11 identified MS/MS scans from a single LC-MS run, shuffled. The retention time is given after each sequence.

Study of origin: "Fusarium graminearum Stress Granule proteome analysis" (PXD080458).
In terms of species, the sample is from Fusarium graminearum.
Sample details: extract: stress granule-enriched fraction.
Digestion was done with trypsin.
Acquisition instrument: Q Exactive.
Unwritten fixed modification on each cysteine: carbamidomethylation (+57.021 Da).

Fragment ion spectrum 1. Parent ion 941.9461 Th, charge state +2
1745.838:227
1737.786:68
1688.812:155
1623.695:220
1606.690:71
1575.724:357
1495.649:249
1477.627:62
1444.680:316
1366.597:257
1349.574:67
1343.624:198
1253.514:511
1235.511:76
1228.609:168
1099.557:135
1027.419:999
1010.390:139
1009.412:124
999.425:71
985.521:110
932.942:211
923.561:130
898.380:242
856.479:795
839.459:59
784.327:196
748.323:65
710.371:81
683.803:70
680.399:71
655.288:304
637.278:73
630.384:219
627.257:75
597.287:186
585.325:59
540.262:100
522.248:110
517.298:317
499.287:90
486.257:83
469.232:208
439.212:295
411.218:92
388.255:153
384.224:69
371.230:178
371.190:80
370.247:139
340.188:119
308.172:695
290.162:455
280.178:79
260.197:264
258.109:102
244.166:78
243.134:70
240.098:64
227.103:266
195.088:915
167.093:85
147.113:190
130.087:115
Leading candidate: HGIMTDENEPEIEQIK
ID confidence: very high
Peak labels: 147.113: y1, 260.197: y2, 388.255: y3, 517.298: y4, 630.384: y5, 856.479: y7, 985.521: y8, 1099.557: y9, 1228.609: y10, 1343.624: y11, 1444.680: y12, 1575.724: y13, 1688.812: y14, 1745.838: y15, 195.088: b2, 308.172: b3, 439.212: b4, 540.262: b5, 655.288: b6, 784.327: b7, 898.380: b8, 1027.419: b9, 1253.514: b11, 627.257: b11^2, 1366.597: b12, 683.803: b12^2, 1495.649: b13, 748.323: b13^2, 1623.695: b14, 130.087: y1-17, 370.247: y3-18, 371.230: y3-17, 499.287: y4-18, 839.459: y7-17, 290.162: b3-18, 522.248: b5-18, 637.278: b6-18, 1009.412: b9-18, 1010.390: b9-17, 1235.511: b11-18, 1349.574: b12-17, 1477.627: b13-18, 167.093: a2, 280.178: a3, 411.218: a4, 999.425: a9, 932.942: precursor-18^2, 227.103: int(EP), 240.098: int(EQ-18), 243.134: int(EI), 258.109: int(EQ), 340.188: int(PEI), 469.232: int(EPEI), 597.287: int(PEIEQ), 710.371: int(PEIEQI)
Recorded at 35.3 min

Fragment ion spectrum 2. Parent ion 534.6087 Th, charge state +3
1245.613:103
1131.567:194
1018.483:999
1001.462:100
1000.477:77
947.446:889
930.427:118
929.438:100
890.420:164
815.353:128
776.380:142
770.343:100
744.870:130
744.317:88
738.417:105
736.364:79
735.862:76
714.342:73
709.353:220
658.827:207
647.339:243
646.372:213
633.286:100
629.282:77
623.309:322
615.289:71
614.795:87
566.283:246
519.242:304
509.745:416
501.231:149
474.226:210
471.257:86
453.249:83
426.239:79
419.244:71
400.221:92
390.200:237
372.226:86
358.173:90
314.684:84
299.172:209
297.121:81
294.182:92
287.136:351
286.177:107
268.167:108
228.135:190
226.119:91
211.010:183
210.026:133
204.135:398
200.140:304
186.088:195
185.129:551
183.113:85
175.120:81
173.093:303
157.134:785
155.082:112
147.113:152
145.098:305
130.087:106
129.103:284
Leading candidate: LATANLAGNEKEGEGK
ID confidence: very high
Peak labels: 147.113: y1, 204.135: y2, 390.200: y4, 519.242: y5, 647.339: y6, 776.380: y7, 890.420: y8, 947.446: y9, 474.226: y9^2, 1018.483: y10, 509.745: y10^2, 1131.567: y11, 566.283: y11^2, 1245.613: y12, 623.309: y12^2, 658.827: y13^2, 709.353: y14^2, 744.870: y15^2, 185.129: b2, 286.177: b3, 471.257: b5, 129.103: y1-18, 130.087: y1-17, 501.231: y5-18, 929.438: y9-18, 930.427: y9-17, 1000.477: y10-18, 1001.462: y10-17, 614.795: y12-17^2, 735.862: y15-18^2, 736.364: y15-17^2, 268.167: b3-18, 453.249: b5-18, 157.134: a2, 145.098: int(AT-28), 155.082: int(AT-18), 173.093: int(AT), 186.088: int(AN), 200.140: int(NL-28), 228.135: int(NL), 287.136: int(TAN), 299.172: int(ANL), 358.173: int(ATAN), 400.221: int(TANL)
Recorded at 20.1 min

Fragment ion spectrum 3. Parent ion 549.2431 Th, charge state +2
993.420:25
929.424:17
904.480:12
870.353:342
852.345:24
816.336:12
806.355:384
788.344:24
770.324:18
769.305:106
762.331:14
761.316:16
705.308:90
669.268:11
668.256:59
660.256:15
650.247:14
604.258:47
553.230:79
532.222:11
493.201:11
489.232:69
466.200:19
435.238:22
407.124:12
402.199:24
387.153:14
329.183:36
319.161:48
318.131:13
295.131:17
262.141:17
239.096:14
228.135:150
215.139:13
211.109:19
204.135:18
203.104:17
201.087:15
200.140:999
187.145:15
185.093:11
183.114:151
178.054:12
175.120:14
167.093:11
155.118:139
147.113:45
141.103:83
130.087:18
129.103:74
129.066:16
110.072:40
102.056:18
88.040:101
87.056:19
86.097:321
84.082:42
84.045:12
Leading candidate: NITTDSM[+15.9949]GDK
ID confidence: very high
Peak labels: 147.113: y1, 262.141: y2, 319.161: y3, 466.200: y4, 553.230: y5, 668.256: y6, 769.305: y7, 870.353: y8, 228.135: b2, 329.183: b3, 129.103: y1-18, 130.087: y1-17, 402.199: y4-64, 489.232: y5-64, 604.258: y6-64, 650.247: y6-18, 705.308: y7-64, 806.355: y8-64, 852.345: y8-18, 211.109: b2-17, 761.316: b7-18, 87.056: a1, 200.140: a2, 185.093: int(TT-18), 187.145: int(IT-28), 203.104: int(TT), 215.139: int(IT), 318.131: int(TTD), 407.124: int(DSM[+15.9949]G), 84.082: imm(K-17), 86.097: imm(L/I), 88.040: imm(D)
Recorded at 11.9 min

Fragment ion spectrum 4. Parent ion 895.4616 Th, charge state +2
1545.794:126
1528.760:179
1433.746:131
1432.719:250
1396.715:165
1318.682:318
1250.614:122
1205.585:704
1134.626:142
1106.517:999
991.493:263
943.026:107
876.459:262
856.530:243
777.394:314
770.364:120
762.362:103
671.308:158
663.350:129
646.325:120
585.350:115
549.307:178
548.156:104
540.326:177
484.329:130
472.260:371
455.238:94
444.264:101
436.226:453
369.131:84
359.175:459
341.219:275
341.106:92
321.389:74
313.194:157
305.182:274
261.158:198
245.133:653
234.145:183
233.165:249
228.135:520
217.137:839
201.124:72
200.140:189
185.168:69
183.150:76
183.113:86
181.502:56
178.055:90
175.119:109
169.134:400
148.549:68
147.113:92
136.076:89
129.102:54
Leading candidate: IMLNLVDDVNNLMASK
ID confidence: very high
Peak labels: 147.113: y1, 234.145: y2, 305.182: y3, 436.226: y4, 549.307: y5, 663.350: y6, 777.394: y7, 876.459: y8, 991.493: y9, 1106.517: y10, 1205.585: y11, 1318.682: y12, 1432.719: y13, 1545.794: y14, 245.133: b2, 472.260: b4, 585.350: b5, 129.102: y1-18, 646.325: y6-17, 1528.760: y14-17, 455.238: b4-17, 217.137: a2, 444.264: a4, 200.140: int(LN-28), 228.135: int(LN), 341.219: int(LNL), 359.175: int(MLN)
Recorded at 65.5 min

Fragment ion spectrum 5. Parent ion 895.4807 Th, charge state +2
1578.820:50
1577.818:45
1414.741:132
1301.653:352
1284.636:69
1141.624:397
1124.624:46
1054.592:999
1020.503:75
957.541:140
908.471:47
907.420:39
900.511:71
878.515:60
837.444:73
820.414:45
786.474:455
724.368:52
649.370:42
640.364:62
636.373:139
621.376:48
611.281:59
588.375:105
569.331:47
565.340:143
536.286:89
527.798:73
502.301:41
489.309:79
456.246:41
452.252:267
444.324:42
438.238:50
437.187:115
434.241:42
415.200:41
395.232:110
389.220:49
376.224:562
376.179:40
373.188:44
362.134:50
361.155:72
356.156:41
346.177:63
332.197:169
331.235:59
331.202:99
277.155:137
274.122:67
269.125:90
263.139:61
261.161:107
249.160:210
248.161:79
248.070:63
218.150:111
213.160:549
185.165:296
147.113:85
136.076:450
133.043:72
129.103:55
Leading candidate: LVYLCSPGNPTGSLLAK
ID confidence: very high
Peak labels: 147.113: y1, 218.150: y2, 331.235: y3, 444.324: y4, 588.375: y6, 786.474: y8, 900.511: y9, 957.541: y10, 1054.592: y11, 527.798: y11^2, 1141.624: y12, 1301.653: y13, 1414.741: y14, 1577.818: y15, 213.160: b2, 376.224: b3, 489.309: b4, 129.103: y1-18, 1284.636: y13-17, 185.165: a2, 248.070: int(CS), 249.160: int(YL-28), 263.139: int(VY), 269.125: int(PGN), 274.122: int(LC), 277.155: int(YL), 356.156: int(SPGN), 361.155: int(LCS), 437.187: int(YLC), 456.246: int(PTGSL), 569.331: int(PTGSLL), 133.043: imm(C(cam)), 136.076: imm(Y), 1578.820: y15 13C
Recorded at 48.9 min

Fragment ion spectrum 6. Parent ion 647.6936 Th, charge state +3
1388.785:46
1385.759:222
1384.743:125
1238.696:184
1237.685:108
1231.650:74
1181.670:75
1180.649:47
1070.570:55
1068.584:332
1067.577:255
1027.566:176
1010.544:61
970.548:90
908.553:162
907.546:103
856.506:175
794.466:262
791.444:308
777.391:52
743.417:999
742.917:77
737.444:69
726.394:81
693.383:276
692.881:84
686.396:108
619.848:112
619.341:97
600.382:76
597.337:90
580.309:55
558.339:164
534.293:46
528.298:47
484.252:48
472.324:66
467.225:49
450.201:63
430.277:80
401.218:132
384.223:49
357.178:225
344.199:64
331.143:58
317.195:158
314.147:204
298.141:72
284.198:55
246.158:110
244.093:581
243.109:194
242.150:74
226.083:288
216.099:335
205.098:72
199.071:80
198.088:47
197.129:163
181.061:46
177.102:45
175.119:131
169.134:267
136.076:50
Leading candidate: NQALGLIGFGNIGQQIAAR
ID confidence: very high
Peak labels: 175.119: y1, 246.158: y2, 317.195: y3, 430.277: y4, 558.339: y5, 686.396: y6, 743.417: y7, 856.506: y8, 970.548: y9, 1027.566: y10, 1231.650: y12, 243.109: b2, 314.147: b3, 484.252: b5, 597.337: b6, 726.394: y7-17, 1010.544: y10-17, 226.083: b2-17, 467.225: b5-17, 580.309: b6-17, 1067.577: b11-18, 1180.649: b12-18, 1237.685: b13-18, 177.102: int(GF-28), 205.098: int(GF), 242.150: int(QI), 284.198: int(LGL), 384.223: int(QIAA), 1068.584: b11-18 13C
Recorded at 59.5 min

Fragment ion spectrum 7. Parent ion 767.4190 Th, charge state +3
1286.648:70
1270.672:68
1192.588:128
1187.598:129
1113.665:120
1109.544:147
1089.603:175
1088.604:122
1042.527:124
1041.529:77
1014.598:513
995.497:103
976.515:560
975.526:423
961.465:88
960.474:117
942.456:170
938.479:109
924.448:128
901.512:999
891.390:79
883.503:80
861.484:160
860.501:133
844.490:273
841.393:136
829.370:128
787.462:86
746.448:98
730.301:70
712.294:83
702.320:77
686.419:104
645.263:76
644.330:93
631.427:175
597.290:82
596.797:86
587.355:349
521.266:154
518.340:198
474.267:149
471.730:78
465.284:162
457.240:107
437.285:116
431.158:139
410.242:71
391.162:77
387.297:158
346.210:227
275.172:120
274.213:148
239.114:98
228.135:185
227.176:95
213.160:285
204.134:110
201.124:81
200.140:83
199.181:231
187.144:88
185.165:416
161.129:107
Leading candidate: LVSSAADNTTVQVIGGTVLQAAGK
ID confidence: very high
Peak labels: 204.134: y2, 275.172: y3, 346.210: y4, 474.267: y5, 587.355: y6, 686.419: y7, 787.462: y8, 844.490: y9, 901.512: y10, 1014.598: y11, 1113.665: y12, 213.160: b2, 644.330: b7, 960.474: b10, 1187.598: b12, 1286.648: b13, 457.240: y5-17, 883.503: y10-18, 942.456: b10-18, 1041.529: b11-18, 185.165: a2, 200.140: int(VQ-28), 201.124: int(TV), 228.135: int(VQ)
Recorded at 54.2 min

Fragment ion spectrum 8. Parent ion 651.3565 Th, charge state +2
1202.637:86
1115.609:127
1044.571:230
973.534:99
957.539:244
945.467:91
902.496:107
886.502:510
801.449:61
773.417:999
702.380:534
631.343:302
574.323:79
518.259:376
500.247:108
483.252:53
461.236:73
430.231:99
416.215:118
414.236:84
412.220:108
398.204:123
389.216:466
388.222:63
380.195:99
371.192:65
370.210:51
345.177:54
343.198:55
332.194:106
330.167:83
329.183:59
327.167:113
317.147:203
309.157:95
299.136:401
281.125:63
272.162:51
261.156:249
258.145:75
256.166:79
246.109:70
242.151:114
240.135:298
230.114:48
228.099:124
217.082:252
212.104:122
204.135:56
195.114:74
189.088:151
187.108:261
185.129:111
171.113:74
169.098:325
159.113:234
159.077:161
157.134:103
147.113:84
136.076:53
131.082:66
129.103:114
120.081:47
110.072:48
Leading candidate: VSASAIAAIEGAGGK
ID confidence: very high
Peak labels: 147.113: y1, 204.135: y2, 261.156: y3, 332.194: y4, 389.216: y5, 518.259: y6, 631.343: y7, 702.380: y8, 773.417: y9, 886.502: y10, 957.539: y11, 1044.571: y12, 1115.609: y13, 1202.637: y14, 187.108: b2, 258.145: b3, 345.177: b4, 416.215: b5, 129.103: y1-18, 500.247: y6-18, 169.098: b2-18, 240.135: b3-18, 327.167: b4-18, 398.204: b5-18, 159.113: a2, 388.222: a5, 131.082: int(SA-28), 157.134: int(AI-28), 159.077: int(SA), 185.129: int(AI), 212.104: int(ASA-18), 228.099: int(SAS-18), 230.114: int(ASA), 246.109: int(SAS), 256.166: int(AIA), 272.162: int(SAI), 317.147: int(SASA), 343.198: int(ASAI), 371.192: int(AIEG)
Recorded at 38.7 min

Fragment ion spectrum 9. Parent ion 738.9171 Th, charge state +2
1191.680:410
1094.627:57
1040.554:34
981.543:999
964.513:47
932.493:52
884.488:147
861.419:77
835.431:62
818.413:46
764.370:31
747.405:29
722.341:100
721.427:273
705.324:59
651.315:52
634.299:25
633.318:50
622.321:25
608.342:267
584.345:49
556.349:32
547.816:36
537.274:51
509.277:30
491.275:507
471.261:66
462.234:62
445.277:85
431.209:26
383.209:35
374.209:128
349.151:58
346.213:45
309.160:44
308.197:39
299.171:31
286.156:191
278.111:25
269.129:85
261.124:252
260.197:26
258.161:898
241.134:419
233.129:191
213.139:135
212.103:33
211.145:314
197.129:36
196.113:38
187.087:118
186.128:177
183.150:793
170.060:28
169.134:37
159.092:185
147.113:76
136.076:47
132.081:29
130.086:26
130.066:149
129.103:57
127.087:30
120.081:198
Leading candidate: WVPLPYIYNALK
ID confidence: very high
Peak labels: 147.113: y1, 260.197: y2, 445.277: y4, 608.342: y5, 721.427: y6, 884.488: y7, 981.543: y8, 491.275: y8^2, 1094.627: y9, 547.816: y9^2, 1191.680: y10, 286.156: b2, 383.209: b3, 129.103: y1-18, 130.086: y1-17, 964.513: y8-17, 258.161: a2, 169.134: int(VP-28), 183.150: int(PL-28), 197.129: int(VP), 211.145: int(PL), 233.129: int(PY-28), 261.124: int(PY), 299.171: int(NAL), 308.197: int(PLP), 349.151: int(YNA), 374.209: int(LPY), 462.234: int(IYNA), 471.261: int(PLPY), 537.274: int(PYIY), 584.345: int(PLPYI), 651.315: int(PYIYN), 747.405: int(PLPYIY), 136.076: imm(Y), 159.092: imm(W)
Recorded at 66.1 min

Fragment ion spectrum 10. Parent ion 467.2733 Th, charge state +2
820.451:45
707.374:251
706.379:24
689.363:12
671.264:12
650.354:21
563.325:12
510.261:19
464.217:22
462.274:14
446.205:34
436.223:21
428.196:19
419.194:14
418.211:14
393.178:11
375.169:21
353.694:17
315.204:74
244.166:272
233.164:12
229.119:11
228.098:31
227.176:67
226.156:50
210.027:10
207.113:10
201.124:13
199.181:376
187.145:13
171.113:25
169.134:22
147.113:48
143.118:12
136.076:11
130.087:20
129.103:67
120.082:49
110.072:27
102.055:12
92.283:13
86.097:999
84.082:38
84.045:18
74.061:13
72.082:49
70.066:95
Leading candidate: LLGSTFAPK
ID confidence: very high
Peak labels: 147.113: y1, 244.166: y2, 315.204: y3, 462.274: y4, 563.325: y5, 650.354: y6, 707.374: y7, 227.176: b2, 129.103: y1-18, 130.087: y1-17, 226.156: y2-18, 689.363: y7-18, 199.181: a2, 143.118: int(LG-28), 171.113: int(LG), 393.178: int(GSTF), 70.066: imm(P), 74.061: imm(T), 84.082: imm(K-17), 86.097: imm(L/I), 120.082: imm(F)
Recorded at 35.6 min

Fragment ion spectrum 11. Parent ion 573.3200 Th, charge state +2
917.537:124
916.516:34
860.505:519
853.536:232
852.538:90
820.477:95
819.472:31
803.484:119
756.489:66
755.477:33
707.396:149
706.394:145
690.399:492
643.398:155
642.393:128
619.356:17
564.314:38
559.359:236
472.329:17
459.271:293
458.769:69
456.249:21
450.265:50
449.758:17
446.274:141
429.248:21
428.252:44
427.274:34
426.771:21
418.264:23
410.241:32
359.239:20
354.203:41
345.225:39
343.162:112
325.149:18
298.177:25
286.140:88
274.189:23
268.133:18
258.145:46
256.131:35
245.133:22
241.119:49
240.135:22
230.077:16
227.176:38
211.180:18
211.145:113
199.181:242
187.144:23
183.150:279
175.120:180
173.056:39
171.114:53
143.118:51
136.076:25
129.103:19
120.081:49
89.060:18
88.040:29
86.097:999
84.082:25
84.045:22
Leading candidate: DGLGLMLTAVR
ID confidence: very high
Peak labels: 175.120: y1, 274.189: y2, 345.225: y3, 446.274: y4, 559.359: y5, 690.399: y6, 803.484: y7, 860.505: y8, 173.056: b2, 286.140: b3, 343.162: b4, 456.249: b5, 429.248: y4-17, 268.133: b3-18, 325.149: b4-18, 88.040: a1, 258.145: a3, 428.252: a5, 564.314: precursor-18^2, 143.118: int(GL-28), 171.114: int(GL), 245.133: int(LM), 86.097: imm(L/I)
Recorded at 55.3 min